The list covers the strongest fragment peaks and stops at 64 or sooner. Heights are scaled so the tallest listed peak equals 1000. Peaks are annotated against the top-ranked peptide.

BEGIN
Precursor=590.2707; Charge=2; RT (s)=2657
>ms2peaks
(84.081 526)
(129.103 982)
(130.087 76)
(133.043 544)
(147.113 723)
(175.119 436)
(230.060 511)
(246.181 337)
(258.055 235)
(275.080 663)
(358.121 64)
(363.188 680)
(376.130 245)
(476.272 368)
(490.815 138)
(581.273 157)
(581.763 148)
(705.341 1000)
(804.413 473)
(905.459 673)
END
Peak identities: 705.34 y6, 129.10 y1-H2O, 147.11 y1, 363.19 y3, 905.46 y8, 275.08 b2, 133.04 a1, 84.08 imm(K-NH3), 804.41 y7, 476.27 y4, 376.13 b3, 258.06 b2-NH3, 130.09 y1-NH3, 358.12 b3-H2O
Proposed peptide: C[Carbamidomethyl]NTVNDISEK 0.50; alternatively C[Carbamidomethyl]NTVNDLSEK 0.50
The sequence fits with Ile and with Leu.
Neutral mass: 1178.527 Da

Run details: Derived from Pseudomonas putida KT2440. The sample: strain: PaW85 (KT2440 isogenic); material: whole cells; genotype: wild type; medium: M9 glucose + casamino acids; time: mid-log phase. The peptides result from digestion with trypsin. Run on LTQ Orbitrap XL.